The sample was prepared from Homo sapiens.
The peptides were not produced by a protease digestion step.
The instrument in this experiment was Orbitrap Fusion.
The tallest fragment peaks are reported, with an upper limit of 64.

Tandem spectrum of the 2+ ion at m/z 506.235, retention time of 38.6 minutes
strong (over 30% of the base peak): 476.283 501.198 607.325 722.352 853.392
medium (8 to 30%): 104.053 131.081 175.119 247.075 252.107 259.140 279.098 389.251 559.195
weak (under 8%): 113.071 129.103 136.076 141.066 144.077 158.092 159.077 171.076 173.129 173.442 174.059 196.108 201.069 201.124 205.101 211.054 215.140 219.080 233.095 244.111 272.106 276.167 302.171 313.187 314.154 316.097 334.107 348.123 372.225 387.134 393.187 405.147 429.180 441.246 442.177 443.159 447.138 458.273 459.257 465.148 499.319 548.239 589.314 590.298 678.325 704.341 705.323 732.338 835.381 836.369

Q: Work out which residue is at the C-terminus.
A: R = arginine.

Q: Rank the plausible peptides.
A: GTMDMSITR 99%

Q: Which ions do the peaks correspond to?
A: 175.119 = y1, 276.167 = y2, 389.251 = y3, 476.283 = y4, 607.325 = y5, 722.352 = y6, 853.392 = y7, 159.077 = b2, 405.147 = b4, 158.092 = y1-NH3, 259.140 = y2-NH3, 372.225 = y3-NH3, 458.273 = y4-H2O, 459.257 = y4-NH3, 589.314 = y5-H2O, 590.298 = y5-NH3, 704.341 = y6-H2O, 705.323 = y6-NH3, 835.381 = y7-H2O, 836.369 = y7-NH3, 141.066 = b2-H2O, 272.106 = b3-H2O, 387.134 = b4-H2O, 131.081 = a2, 173.129 = internal-SI-CO, 201.069 = internal-MS-H2O, 201.124 = internal-SI, 205.101 = internal-TM-CO, 215.140 = internal-IT, 219.080 = internal-MS, 233.095 = internal-TM, 247.075 = internal-MD, 302.171 = internal-SIT, 316.097 = internal-DMS-H2O, 334.107 = internal-DMS, 348.123 = internal-TMD, 465.148 = internal-MDMS, 104.053 = immonium M

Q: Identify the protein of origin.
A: Anaphase-promoting complex subunit 1 (ANAPC1, Q9H1A4), residues 1218 to 1226.

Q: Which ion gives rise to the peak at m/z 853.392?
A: For m/z 853.392, the assignment is y7: the last 7 residues (MDMSITR), charge 1+.